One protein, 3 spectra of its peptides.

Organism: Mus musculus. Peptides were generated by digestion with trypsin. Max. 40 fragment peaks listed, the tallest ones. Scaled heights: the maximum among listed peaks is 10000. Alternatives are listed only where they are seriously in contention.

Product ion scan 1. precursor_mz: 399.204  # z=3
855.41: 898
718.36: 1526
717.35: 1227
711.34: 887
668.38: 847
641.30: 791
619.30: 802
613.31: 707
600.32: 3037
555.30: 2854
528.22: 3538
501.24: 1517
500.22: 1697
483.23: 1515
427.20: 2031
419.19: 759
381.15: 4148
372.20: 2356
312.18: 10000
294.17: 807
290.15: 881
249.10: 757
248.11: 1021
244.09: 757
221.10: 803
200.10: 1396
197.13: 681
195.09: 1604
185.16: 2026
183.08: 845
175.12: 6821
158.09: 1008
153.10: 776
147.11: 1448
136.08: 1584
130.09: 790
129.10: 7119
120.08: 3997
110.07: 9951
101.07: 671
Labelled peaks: y1 = 175.12, y2 = 312.18, y3 = 427.20, y4 = 555.30, y5 = 668.38, b2 = 195.09, b4 = 381.15, b5 = 528.22, b6 = 641.30, y1-NH3 = 158.09, y2-H2O = 294.17, b3-H2O = 248.11, a5 = 500.22, a6 = 613.31, GAD internal = 244.09, Imm-H = 110.07, Imm-F = 120.08
Peptide matches: {"HGADFLKDHR": 0.99}

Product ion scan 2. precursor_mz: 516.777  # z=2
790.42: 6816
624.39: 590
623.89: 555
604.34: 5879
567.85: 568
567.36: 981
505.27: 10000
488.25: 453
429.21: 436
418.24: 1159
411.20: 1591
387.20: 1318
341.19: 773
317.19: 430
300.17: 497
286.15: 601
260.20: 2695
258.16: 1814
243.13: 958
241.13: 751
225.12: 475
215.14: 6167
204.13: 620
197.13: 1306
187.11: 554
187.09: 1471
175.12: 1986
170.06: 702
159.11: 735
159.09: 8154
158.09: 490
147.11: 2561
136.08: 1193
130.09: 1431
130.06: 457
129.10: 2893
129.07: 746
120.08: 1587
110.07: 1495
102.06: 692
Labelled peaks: y1 = 175.12, y3 = 317.19, y4 = 418.24, y5 = 505.27, y6 = 604.34, y7 = 790.42, b2 = 243.13, b3 = 429.21, y1-NH3 = 158.09, y3-NH3 = 300.17, y5-NH3 = 488.25, y7-NH3²⁺ = 387.20, b2-H2O = 225.12, b3-H2O = 411.20, a1 = 102.06, a2 = 215.14, VS-CO internal = 159.11, VS internal = 187.11, WV-CO internal = 258.16, WV internal = 286.15, Imm-W = 159.09
Peptide matches: {"EIWVSTAAR": 0.99}

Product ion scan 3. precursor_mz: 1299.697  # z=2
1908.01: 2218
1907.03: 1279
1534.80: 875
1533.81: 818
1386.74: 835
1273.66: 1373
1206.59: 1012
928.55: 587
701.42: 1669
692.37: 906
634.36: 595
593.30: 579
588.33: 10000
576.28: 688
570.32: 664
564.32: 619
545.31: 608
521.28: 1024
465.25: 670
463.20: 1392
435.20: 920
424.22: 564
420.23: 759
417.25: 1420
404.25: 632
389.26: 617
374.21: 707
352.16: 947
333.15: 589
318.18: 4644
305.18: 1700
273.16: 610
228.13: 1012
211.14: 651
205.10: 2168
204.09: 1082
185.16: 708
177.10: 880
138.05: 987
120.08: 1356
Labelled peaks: y3 = 305.18, y4 = 404.25, y6 = 588.33, y7 = 701.42, y9 = 928.55, y12 = 1273.66, y13 = 1386.74, y14 = 1533.81, b2 = 205.10, b3 = 318.18, b4 = 417.25, b5 = 545.31, b6 = 692.37, y6-H2O = 570.32, a2 = 177.10, a4 = 389.26, PL internal = 211.14, VQ internal = 228.13, PLY internal = 374.21, FPLY internal = 521.28, PLYFL internal = 634.36, Imm-F = 120.08
Peptide matches: {"GFLVQFPLYFLSEENLLPSVGTK": 0.99}

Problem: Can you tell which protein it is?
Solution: Phospholipase D1 (Pld1, Q9Z280).

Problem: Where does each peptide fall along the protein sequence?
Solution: HGADFLKDHR (330-339), EIWVSTAAR (985-993), GFLVQFPLYFLSEENLLPSVGTK (1042-1064).

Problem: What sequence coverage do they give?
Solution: Sequence coverage is 4% (42 of 1074 residues).